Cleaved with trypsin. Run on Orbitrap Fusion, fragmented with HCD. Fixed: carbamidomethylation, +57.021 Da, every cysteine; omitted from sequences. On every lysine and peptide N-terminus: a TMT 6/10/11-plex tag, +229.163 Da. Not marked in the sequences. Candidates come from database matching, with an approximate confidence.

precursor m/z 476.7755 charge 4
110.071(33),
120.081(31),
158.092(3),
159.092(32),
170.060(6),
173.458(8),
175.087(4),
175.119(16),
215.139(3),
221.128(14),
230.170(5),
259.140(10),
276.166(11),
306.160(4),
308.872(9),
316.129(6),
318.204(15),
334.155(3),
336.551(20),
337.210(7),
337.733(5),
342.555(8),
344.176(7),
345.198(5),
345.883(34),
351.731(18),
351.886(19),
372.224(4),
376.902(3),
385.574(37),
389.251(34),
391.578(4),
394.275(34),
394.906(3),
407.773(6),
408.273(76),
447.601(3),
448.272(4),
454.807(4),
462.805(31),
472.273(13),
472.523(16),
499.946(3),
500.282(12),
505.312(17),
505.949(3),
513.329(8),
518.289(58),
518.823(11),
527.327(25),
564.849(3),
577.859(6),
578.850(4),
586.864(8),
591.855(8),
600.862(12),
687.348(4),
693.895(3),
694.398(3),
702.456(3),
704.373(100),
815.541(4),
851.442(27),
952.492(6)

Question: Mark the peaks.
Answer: 110.071 [immonium H], 120.081 [immonium F], 158.092 [y1-NH3], 159.092 [immonium W], 175.119 [y1], 215.139 [internal IT], 230.170 [whole tag], 259.140 [y2-NH3], 276.166 [y2], 306.160 [internal FW-CO], 316.129 [internal WE], 318.204 [b4+++], 334.155 [internal FW], 344.176 [y5-NH3++], 345.198 [b1], 351.731 [b2++], 351.886 [b5+++], 372.224 [y3-NH3], 389.251 [y3], 408.273 [b3++], 472.273 [p-H2O++++], 472.523 [p-NH3++++], 500.282 [y4-H2O], 505.949 [b8+++], 518.289 [y4], 527.327 [b5++], 591.855 [b6-H2O++], 600.862 [b6++], 687.348 [y5-NH3], 693.895 [b7++], 694.398 [b7++ isotope], 702.456 [b2], 704.373 [y5], 815.541 [b3], 851.442 [y6], 952.492 [y7]

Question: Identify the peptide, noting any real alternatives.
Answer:
- DKIHTFWEITR, 99%

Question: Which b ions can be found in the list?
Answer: b1, b2, b3, b4, b5, b6, b7 and b8.

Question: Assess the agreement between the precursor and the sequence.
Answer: Calc. m/z 476.7753, error +0.4 ppm.

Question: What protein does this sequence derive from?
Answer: Dynein regulatory complex subunit 4 (GAS8, O95995), residues 57 to 67.